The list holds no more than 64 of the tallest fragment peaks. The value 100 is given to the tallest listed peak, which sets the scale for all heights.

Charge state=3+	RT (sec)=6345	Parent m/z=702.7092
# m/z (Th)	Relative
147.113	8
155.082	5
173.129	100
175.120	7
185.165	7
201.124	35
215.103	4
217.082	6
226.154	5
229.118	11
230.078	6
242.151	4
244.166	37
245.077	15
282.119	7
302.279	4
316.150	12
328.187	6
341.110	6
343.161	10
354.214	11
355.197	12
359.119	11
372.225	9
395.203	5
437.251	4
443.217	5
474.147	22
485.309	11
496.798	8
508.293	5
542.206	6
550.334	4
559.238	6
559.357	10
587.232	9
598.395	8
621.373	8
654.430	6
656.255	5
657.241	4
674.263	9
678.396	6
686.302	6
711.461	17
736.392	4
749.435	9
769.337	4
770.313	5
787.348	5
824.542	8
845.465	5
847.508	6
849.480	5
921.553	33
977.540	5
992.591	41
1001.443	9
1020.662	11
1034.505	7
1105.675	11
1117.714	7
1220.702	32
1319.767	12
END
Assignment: SLDENDLVDIAGH[+15.9949]ILLQPK
How sure: medium
Competing matches: n/a
Neutral mass: 2105.106 Da
Explained peaks:
- y1, 147.113
- y2, 244.166
- y3, 372.225
- y4, 485.309
- y5, 598.395
- y8, 921.553
- y9, 992.591
- y9++, 496.798
- y10, 1105.675
- y11, 1220.702
- y12, 1319.767
- b2, 201.124
- b3, 316.150
- b5, 559.238
- b6, 674.263
- b7, 787.348
- b9, 1001.443
- y2-H2O, 226.154
- y3-H2O, 354.214
- y3-NH3, 355.197
- y7-NH3, 847.508
- b5-NH3, 542.206
- b6-H2O, 656.255
- b6-NH3, 657.241
- b7-H2O, 769.337
- a2, 173.129
- int(VD), 215.103
- int(DE-CO), 217.082
- int(LD), 229.118
- int(ND), 230.078
- int(LQ), 242.151
- int(DE), 245.077
- int(AGH[+15.9949]), 282.119
- int(DLV), 328.187
- int(DEN-H2O), 341.110
- int(NDL), 343.161
- int(DEN), 359.119
- int(IAGH[+15.9949]), 395.203
- int(GH[+15.9949]IL), 437.251
- int(DLVD), 443.217
- int(DEND), 474.147

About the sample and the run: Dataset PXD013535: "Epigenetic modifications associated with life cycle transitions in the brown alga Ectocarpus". The sample originates from Ectocarpus siliculosus. enzyme=trypsin. Precursors were fragmented using HCD; instrument: Q Exactive HF-X.